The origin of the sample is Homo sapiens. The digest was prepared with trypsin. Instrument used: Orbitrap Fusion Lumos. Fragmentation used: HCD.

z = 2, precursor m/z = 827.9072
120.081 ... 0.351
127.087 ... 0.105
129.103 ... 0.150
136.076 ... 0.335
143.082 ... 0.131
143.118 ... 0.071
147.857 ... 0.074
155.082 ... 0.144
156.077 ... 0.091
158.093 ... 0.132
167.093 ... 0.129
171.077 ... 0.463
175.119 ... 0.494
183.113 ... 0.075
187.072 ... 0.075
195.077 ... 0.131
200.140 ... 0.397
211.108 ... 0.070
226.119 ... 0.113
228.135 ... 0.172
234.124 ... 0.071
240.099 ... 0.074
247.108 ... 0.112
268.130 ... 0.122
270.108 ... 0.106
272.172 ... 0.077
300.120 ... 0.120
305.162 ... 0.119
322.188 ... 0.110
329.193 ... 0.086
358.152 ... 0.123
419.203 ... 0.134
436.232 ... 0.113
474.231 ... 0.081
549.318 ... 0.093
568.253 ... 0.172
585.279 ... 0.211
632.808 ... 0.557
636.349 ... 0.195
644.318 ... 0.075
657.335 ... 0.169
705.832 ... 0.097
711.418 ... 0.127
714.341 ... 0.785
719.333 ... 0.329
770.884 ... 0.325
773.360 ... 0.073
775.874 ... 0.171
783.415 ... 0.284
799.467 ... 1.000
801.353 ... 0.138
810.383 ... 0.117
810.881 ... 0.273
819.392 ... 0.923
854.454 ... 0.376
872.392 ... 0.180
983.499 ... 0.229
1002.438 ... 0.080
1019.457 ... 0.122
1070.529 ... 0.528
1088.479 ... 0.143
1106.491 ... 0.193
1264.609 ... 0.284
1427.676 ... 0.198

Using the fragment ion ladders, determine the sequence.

The uncharged mass of the precursor at m/z 827.9072 (2+) is 1653.800 Da.

With water plus a proton (19.018) as the starting point, the y ladder from the C-terminus reads:
y1 175.119: +156.101 = R
y2 322.188: +147.069 = F
y3 436.232: +114.044 = N
y4 549.318: +113.086 = L/I
y5 636.349: +87.031 = S
y6 783.415: +147.066 = F
y7 854.454: +71.039 = A
y8 983.499: +129.045 = E
y9 1070.529: +87.030 = S
y10 1264.609: +194.080 = H(+57.02)
y11 1427.676: +163.067 = Y
Mass difference, last y ion to MH+: 227.13 = possibly A + R, or L/I + N, or Q + V (order not shown)

Series: b; read from: N-terminus; start: a proton (1.007):
b2 228.135: +227.128 = possibly A + R, or L/I + N, or Q + V (order not shown)
b? 585.279: +357.144 = an open gap
b? 801.353: +216.074 = possibly D + T, or E + S (order not shown)
b? 872.392: +71.039 = A
b? 1019.457: +147.065 = F
b? 1106.491: +87.034 = S

What the steps support is {227.128}YH(cam)SEAFSLNFR; they leave the rest open. L stands for leucine or isoleucine, which have the same mass.

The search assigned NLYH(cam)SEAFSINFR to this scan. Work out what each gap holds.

NL accounts for the 227.128 gap (calc. 227.127).
Its calculated mass is 1653.790 Da, and the precursor gives 1653.800.

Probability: 90%
Matched peaks:
m/z 120.081: imm(F)
m/z 136.076: imm(Y)
m/z 158.093: y1-NH3+
m/z 175.119: y1+
m/z 200.140: a2+
m/z 211.108: b2-NH3+
m/z 228.135: b2+
m/z 305.162: y2-NH3+
m/z 322.188: y2+
m/z 358.152: YH(cam) internal
m/z 419.203: y3-NH3+
m/z 436.232: y3+
m/z 549.318: y4+
m/z 568.253: b4-NH3+
m/z 585.279: b4+
m/z 632.808: y10++
m/z 636.349: y5+
m/z 705.832: y11-NH3++
m/z 714.341: y11++
m/z 770.884: y12++
m/z 773.360: a6+
m/z 783.415: y6+
m/z 801.353: b6+
m/z 819.392: precursor-NH3++
m/z 854.454: y7+
m/z 872.392: b7+
m/z 983.499: y8+
m/z 1002.438: b8-NH3+
m/z 1019.457: b8+
m/z 1070.529: y9+
m/z 1088.479: b9-H2O+
m/z 1106.491: b9+
m/z 1264.609: y10+
m/z 1427.676: y11+